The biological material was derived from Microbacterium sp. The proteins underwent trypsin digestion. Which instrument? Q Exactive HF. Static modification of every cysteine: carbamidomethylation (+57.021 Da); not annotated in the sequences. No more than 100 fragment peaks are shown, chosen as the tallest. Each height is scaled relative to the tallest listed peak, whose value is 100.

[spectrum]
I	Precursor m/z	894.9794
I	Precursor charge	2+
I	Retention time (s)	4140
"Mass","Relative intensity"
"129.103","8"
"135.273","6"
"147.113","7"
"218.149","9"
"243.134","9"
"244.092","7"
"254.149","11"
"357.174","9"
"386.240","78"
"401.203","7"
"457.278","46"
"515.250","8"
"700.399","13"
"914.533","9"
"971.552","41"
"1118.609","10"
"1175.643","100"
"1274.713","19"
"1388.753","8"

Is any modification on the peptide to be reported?
The answer is no.

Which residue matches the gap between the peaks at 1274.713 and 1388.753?
The distance between the peaks is 114.040, which fits the residue mass of asparagine (N), 114.043.

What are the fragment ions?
[(129.103, "y1-H2O"), (147.113, "y1"), (218.149, "y2"), (243.134, "int(IE)"), (244.092, "int(EN)"), (254.149, "b3-H2O"), (357.174, "int(IEN)"), (386.240, "y4"), (401.203, "b4"), (457.278, "y5"), (515.250, "b5"), (700.399, "y8"), (914.533, "y10"), (971.552, "y11"), (1175.643, "y13"), (1274.713, "y14"), (1388.753, "y15")]

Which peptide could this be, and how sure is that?
ASIENVGFGTISGVAPAAK 99%

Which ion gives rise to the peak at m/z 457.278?
The m/z 457.278 peak is y5, meaning the last 5 residues (APAAK), charge 1+.

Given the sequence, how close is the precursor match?
We calculate m/z 894.9782, so the error is +1.4 ppm.